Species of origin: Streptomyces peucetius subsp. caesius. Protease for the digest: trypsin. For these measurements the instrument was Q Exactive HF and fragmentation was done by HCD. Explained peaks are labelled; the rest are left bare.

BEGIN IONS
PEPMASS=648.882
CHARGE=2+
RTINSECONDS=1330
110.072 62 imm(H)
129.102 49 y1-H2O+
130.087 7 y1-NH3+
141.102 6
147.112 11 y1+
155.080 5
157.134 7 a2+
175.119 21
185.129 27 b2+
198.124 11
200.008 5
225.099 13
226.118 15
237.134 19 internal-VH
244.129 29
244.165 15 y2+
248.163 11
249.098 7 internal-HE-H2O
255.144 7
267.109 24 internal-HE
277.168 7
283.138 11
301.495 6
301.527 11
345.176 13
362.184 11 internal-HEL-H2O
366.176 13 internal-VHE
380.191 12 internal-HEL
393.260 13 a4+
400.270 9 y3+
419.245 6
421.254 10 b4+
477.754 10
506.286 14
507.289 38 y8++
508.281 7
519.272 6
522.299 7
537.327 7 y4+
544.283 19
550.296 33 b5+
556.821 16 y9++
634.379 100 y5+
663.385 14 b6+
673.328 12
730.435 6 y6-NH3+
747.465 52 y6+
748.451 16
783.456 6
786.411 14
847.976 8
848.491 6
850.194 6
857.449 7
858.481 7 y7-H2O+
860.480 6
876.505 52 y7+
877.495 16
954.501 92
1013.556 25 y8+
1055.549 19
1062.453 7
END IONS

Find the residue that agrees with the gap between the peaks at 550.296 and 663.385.
The gap equals 113.089 and corresponds to leucine or isoleucine (L/I), which has a residue mass of 113.084.

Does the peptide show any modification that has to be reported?
No modification to report.

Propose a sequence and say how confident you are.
{"LAVHELPHRPK": 0.99}

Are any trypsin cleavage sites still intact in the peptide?
No missed cleavages.